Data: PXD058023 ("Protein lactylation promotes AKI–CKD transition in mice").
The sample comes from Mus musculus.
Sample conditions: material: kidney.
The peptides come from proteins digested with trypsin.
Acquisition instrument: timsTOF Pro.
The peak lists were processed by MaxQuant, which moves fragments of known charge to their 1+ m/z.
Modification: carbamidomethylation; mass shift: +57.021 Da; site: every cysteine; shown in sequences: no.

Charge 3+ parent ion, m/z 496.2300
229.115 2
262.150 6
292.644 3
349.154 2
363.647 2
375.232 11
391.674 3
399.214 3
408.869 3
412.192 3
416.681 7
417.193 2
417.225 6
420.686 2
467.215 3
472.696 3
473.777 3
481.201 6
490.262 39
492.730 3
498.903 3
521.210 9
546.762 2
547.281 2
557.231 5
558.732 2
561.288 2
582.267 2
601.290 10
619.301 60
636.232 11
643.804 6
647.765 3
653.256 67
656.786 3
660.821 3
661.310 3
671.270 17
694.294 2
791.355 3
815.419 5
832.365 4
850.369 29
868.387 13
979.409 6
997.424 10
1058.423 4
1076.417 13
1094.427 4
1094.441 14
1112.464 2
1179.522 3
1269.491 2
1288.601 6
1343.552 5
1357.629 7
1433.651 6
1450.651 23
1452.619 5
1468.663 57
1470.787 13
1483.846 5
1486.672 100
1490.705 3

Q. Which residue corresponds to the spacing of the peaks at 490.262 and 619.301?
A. The residue mass of glutamate (E) is 129.043, which matches the gap of 129.039.

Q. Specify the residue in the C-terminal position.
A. Arginine [R].

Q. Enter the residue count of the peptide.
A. Its length is 13 residues.

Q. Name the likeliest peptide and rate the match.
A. EAGHGSDK[+86.0368]EDISR (90%)

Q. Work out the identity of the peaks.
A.
ion	m/z
y2	262.150
y3	375.232
y6 2+	417.225
y4	490.262
b6-H2O	521.210
y9 2+	546.762
y5-H2O	601.290
y5	619.301
b7-H2O	636.232
y11 2+	643.804
b12 2+	656.786
y6-H2O	815.419
b8-H2O	850.369
b8	868.387
b9-H2O	979.409
b9	997.424
b10-H2O	1094.441
b10	1112.464
y12	1357.629
parent	1486.672

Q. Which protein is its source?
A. Plasma membrane calcium-transporting ATPase 4 (Atp2b4, Q6Q477), residues 1060 to 1072.

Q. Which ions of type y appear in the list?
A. y2, y3, y4, y5, y6, y9, y11 and y12.

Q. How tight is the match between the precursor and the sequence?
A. Since the calculated m/z is 496.2305, the error works out to -0.9 ppm.